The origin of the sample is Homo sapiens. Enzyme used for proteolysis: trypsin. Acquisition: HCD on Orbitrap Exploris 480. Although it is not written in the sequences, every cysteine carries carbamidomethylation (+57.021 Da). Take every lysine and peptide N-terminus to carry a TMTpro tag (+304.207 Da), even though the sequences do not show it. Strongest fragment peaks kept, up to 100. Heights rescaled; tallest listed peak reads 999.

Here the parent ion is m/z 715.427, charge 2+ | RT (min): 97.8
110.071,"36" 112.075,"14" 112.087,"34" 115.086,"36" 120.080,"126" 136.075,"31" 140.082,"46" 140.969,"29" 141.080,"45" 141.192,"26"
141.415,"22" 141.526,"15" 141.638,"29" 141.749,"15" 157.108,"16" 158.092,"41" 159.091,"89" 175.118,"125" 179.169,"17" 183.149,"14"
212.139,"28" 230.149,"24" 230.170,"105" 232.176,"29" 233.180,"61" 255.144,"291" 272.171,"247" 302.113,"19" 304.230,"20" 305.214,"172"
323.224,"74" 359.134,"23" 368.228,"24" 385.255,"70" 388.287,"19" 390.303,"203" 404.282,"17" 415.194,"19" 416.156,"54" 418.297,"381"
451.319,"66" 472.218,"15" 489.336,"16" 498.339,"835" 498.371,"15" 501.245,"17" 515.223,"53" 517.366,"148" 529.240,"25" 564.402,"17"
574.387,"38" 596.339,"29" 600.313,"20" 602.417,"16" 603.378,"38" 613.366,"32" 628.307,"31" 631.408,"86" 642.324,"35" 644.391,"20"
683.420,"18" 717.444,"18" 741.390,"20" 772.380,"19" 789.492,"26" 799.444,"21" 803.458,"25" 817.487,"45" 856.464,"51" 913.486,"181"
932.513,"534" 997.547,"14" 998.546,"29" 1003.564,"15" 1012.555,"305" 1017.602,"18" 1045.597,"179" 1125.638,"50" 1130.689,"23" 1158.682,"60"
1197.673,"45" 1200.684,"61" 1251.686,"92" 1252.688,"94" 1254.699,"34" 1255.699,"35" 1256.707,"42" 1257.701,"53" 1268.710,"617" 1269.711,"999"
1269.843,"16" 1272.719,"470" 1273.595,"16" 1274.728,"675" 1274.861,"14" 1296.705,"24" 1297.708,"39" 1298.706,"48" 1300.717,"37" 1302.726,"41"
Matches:
* IVGGWDLLPR (99%)
Monoisotopic mass: 1428.8414 Da | Share of listed intensity explained: 47% | Backbone bonds with an ion: 9 of 9 | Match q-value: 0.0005 | Source protein: L-amino-acid oxidase (IL4I1, Q96RQ9) | Stretches of unproven order: none
Annotation:
112.087,R-NH3 immonium
157.108,y1-H2O
158.092,y1-NH3
159.091,W immonium
175.118,y1
255.144,y2-NH3
272.171,y2
302.113,internal-WD
305.214,tag ion
359.134,internal-GWD
368.228,y3-NH3
385.255,y3
390.303,a1
415.194,internal-WDL
416.156,internal-GGWD
418.297,b1
472.218,internal-GWDL
498.339,y4
517.366,b2
574.387,b3
596.339,y5-NH3
613.366,y5
631.408,b4
789.492,a5
799.444,y6
817.487,b5
856.464,y7
913.486,y8
932.513,b6
1012.555,y9
1017.602,a7
1045.597,b7
1130.689,a8
1158.682,b8